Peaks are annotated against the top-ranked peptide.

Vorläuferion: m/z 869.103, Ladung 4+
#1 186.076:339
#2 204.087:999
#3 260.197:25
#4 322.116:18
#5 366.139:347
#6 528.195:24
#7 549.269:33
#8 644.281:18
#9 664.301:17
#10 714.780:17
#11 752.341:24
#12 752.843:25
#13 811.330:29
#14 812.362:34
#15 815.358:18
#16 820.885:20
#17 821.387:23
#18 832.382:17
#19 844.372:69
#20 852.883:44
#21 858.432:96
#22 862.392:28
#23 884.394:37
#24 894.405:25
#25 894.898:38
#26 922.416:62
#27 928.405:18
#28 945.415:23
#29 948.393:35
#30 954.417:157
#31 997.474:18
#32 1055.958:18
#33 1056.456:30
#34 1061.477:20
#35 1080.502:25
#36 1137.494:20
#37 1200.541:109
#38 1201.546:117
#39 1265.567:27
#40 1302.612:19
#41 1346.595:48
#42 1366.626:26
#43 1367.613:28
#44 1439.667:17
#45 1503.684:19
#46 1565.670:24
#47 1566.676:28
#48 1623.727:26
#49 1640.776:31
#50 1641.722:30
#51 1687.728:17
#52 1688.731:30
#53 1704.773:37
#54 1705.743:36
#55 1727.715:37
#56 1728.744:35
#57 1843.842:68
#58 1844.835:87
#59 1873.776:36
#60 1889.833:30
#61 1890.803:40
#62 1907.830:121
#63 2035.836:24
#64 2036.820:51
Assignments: y2 at 260.20, y4 at 549.27, y5 at 664.30, y6 at 811.33, y7 at 948.39, y8 at 1061.48, y10 at 1265.57, y11 at 1366.63, y12 at 1503.68, y12++ at 752.34, b6 at 644.28, y7-CH4SO at 884.39, y8-CH4SO at 997.47, y11-CH4SO at 1302.61, y12-CH4SO at 1439.67, b3-NH3 at 322.12, b12-NH3++ at 714.78, oxonium HexNAc-H2O at 186.08, oxonium HexNAc at 204.09, oxonium HexHexNAc at 366.14, oxonium Hex2HexNAc at 528.20, Y0++ at 852.88, Y1++ at 954.42, Y2++ at 1055.96, Y0 at 1704.77, Y1 at 1907.83, y12++ iso1 at 752.84, Y2++ iso1 at 1056.46
Top candidate: SNHTGFLHM(ox)DC(cam)EIK, glycosylated (about 1769 Da of glycan, composition uncertain) (probable)

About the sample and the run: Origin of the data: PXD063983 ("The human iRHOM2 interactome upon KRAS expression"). The sample comes from Homo sapiens. The sample: material: cells (anti-HA immunoprecipitate); genotype: HA-iRhom2 wild type; treatment: KRAS G12V expression; medium: DMEM high glucose with 10% FBS; extract: anti-HA pull-down, on-bead tryptic digest. The digesting enzyme was trypsin. Setup: Q Exactive, HCD.